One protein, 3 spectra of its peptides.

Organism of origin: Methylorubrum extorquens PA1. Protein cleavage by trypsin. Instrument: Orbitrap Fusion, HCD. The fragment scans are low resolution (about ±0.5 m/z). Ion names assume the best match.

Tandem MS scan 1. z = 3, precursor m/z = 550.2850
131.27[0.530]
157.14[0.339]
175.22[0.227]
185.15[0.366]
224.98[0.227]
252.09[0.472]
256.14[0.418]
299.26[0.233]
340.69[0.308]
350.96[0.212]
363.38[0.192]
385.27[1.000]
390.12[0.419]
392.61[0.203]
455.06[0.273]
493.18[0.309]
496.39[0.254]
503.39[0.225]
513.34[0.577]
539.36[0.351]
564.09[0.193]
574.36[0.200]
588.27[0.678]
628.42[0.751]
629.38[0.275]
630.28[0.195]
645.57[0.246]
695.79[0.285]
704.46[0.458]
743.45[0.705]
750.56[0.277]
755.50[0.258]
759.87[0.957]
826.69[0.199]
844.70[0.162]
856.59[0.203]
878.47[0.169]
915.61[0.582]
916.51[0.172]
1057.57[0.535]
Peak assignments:
| m/z | ion |
|---|---|
| 175.22 | y1 +R |
| 385.27 | y3 +PL |
| 513.34 | y4 +Q |
| 628.42 | y5 +D |
| 743.45 | y6 +D |
| 856.59 | y7 +L |
| 1057.57 | y9 +SN |
| 704.46 | y13^2 |
| 299.26 | b3 +LQG |
| 493.18 | b5 +GH |
| 157.14 | y1-18 |
| 496.39 | y4-17 |
| 574.36 | b6-18 |
| 629.38 | y5 iso1 |
Proposed sequence: LQGGHVSNLDDQPLR, very strong, 99%

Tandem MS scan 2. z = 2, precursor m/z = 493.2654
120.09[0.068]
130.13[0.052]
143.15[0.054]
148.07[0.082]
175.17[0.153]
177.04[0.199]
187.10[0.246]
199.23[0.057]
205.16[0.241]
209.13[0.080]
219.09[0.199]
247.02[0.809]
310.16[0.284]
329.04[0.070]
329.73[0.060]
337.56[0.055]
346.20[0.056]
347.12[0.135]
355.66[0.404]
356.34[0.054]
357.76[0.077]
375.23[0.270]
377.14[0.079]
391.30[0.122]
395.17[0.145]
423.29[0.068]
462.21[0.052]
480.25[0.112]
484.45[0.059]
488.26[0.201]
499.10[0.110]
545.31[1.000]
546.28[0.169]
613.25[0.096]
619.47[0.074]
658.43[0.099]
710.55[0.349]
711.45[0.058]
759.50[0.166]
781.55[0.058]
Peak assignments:
| m/z | ion |
|---|---|
| 175.17 | y1 +R |
| 329.04 | y3 +GP |
| 499.10 | y5 +GL |
| 613.25 | y6 +N |
| 710.55 | y7 +P |
| 355.66 | y7^2 |
| 781.55 | y8 +A |
| 391.30 | y8^2 |
| 205.16 | b2 +GF |
| 187.10 | b2-18 |
| 177.04 | a2 |
| 484.45 | precursor-18^2 |
| 120.09 | imm(F) |
| 711.45 | y7 iso1 |
Proposed sequence: GFAPNGLGPR, very strong, 99%

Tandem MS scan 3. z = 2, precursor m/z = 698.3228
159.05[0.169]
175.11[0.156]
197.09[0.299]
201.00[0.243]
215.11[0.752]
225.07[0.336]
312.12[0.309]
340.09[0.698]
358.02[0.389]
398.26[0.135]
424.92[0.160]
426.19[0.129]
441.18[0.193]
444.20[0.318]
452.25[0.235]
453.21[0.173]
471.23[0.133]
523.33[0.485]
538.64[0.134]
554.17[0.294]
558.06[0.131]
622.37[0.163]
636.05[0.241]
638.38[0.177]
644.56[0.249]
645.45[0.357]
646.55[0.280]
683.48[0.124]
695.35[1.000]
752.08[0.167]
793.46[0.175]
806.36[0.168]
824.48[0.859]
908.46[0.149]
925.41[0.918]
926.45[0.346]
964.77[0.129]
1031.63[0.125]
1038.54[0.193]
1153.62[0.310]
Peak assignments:
| m/z | ion |
|---|---|
| 175.11 | y1 +R |
| 452.25 | y3 +YN |
| 523.33 | y4 +A |
| 638.38 | y5 +D |
| 695.35 | y6 +G |
| 824.48 | y7 +E |
| 925.41 | y8 +T |
| 1038.54 | y9 +L |
| 1153.62 | y10 +D |
| 358.02 | b3 +ELD |
| 471.23 | b4 +L |
| 806.36 | y7-18 |
| 908.46 | y8-17 |
| 225.07 | b2-18 |
| 215.11 | a2 |
| 926.45 | y8 iso1 |
Proposed sequence: ELDLTEGDAYNR, very strong, 99%

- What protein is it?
  Outer membrane protein assembly factor BamA (bamA, A0A2N9ASX0).

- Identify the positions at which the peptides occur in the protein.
  ELDLTEGDAYNR (382-393), LQGGHVSNLDDQPLR (674-688), GFAPNGLGPR (702-711).

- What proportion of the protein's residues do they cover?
  The coverage comes to 37 of 864 residues, or 4%.